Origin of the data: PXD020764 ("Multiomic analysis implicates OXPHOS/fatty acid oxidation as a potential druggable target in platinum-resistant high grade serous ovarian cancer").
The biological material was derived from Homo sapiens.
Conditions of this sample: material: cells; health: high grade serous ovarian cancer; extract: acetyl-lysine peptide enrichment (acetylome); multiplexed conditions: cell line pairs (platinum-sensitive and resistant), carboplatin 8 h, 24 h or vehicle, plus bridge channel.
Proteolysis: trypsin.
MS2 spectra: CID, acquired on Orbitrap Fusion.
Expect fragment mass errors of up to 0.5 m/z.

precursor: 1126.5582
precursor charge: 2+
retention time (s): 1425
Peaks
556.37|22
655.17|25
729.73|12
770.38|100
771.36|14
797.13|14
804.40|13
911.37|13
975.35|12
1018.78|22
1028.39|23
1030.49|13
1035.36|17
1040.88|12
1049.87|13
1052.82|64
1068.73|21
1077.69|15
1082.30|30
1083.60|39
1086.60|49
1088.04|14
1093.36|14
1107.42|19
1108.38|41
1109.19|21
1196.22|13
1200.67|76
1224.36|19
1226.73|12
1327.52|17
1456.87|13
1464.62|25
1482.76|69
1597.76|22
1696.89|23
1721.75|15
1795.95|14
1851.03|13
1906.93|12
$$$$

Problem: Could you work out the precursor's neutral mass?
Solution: 2251.102 Da, calculated as (m/z − 1.00728) × 2.

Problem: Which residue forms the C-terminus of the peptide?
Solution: Arginine, i.e. R.

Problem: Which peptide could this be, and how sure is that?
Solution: [TMT6plex]-VQVVDEEGDQQHQEGK[Acetyl]R
Confidence: 99%
Alternative assignments: none close

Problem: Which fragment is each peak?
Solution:
b3	556.37
b5	770.38
b5 isotope	771.36
b7	1028.39
y8	1052.82
b9	1200.67
y10	1224.36
b11	1456.87
y12-H2O	1464.62
y12	1482.76
y13	1597.76
y14	1696.89
b13	1721.75
y15	1795.95
b14	1851.03
y16-NH3	1906.93

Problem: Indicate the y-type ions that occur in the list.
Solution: y8, y10, y12, y13, y14 and y15.

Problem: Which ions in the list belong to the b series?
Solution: b3, b5, b7, b9, b11, b13 and b14.